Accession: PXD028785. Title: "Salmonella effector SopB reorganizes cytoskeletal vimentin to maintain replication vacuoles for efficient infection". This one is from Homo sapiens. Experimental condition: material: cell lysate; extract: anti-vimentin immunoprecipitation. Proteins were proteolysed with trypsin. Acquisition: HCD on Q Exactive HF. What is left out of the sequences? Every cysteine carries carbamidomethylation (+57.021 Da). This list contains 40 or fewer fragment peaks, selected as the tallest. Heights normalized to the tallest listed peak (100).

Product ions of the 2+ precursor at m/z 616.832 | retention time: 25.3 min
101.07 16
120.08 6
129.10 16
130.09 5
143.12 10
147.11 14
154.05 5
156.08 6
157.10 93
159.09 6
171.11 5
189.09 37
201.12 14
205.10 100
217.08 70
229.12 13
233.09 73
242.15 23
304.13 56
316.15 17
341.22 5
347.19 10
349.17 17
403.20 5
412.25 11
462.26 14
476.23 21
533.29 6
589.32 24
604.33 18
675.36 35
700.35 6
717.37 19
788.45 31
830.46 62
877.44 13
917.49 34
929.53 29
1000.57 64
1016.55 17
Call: TMAVLQIEAEK - 0.99
PTMs: none
Calculated mass: 1231.6482 Da
Intensity explained: 56%
Species: Homo sapiens
Precursor neutral mass: 1231.649 Da
Marked peaks:
101.07 16 imm Q
120.08 6 ?
129.10 16 y1-H2O
130.09 5 y1-NH3
143.12 10 internal AV-CO
147.11 14 y1
154.05 5 ?
156.08 6 ?
157.10 93 ?
159.09 6 ?
171.11 5 internal AV
189.09 37 ?
201.12 14 ?
205.10 100 a2
217.08 70 ?
229.12 13 ?
233.09 73 b2
242.15 23 internal LQ
304.13 56 b3
316.15 17 ?
341.22 5 internal VLQ
347.19 10 y3
349.17 17 ?
403.20 5 b4
412.25 11 internal AVLQ
462.26 14 ?
476.23 21 y4
533.29 6 ?
589.32 24 y5
604.33 18 ?
675.36 35 ?
700.35 6 y6-NH3
717.37 19 y6
788.45 31 ?
830.46 62 y7
877.44 13 ?
917.49 34 ?
929.53 29 y8
1000.57 64 y9
1016.55 17 ?